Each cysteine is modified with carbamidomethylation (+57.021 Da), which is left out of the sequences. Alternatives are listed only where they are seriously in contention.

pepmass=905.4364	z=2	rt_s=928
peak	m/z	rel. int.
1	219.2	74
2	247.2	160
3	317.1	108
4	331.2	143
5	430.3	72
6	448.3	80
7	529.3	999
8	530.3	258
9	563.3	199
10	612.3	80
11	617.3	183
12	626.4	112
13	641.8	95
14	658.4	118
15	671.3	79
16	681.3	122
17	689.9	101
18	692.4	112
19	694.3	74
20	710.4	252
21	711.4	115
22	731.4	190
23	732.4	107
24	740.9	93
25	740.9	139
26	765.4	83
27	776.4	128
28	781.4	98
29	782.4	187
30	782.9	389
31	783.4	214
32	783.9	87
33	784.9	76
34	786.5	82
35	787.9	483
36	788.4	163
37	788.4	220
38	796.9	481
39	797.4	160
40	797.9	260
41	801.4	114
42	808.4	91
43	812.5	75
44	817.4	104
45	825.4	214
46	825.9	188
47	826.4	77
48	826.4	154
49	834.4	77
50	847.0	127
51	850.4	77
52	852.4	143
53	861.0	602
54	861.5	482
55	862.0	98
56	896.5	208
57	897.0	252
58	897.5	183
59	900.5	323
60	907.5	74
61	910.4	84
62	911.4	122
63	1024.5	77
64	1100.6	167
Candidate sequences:
#1 FVSNDFAENKEPTIGAA | 99%
Modified residues: none
Precursor mass error: +0.1 ppm
Explained intensity: 43%
Backbone bonds with an ion: 12 of 16
Protein match: Vacuolar protein sorting-associated protein 21 (VPS21, P36017)
Location: 27-43
Species: Saccharomyces cerevisiae
Observed mass: 1808.858 Da
Peptide ends: one end was not made by the enzyme
What each peak is: {"y4": 331.2, "y6": 529.3, "y7": 658.4, "y8": 786.5, "y9": 900.5, "y11": 1100.6, "y15²⁺": 782.4, "b2": 247.2, "b4": 448.3, "b5": 563.3, "b6": 710.4, "b7": 781.4, "b8": 910.4, "b9": 1024.5, "b14²⁺": 796.9, "b16²⁺": 861.0, "b4-H2O": 430.3, "b6-H2O": 692.4, "a2": 219.2, "precursor-H2O²⁺": 896.5, "y6 isotope": 530.3, "b6 isotope": 711.4}

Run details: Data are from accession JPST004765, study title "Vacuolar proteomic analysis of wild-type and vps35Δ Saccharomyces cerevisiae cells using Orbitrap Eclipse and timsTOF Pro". The specimen is from Saccharomyces cerevisiae. Vacuoles isolated from stationary-phase yeast cells; label-free LC-MS/MS acquired on Orbitrap Eclipse and timsTOF Pro for cross-validation. The sample: strain: BY4741; material: isolated vacuoles; genotype: wild type; time: stationary phase. The digest was prepared with trypsin. Low-resolution MS/MS; allow 0.5 m/z on fragment masses.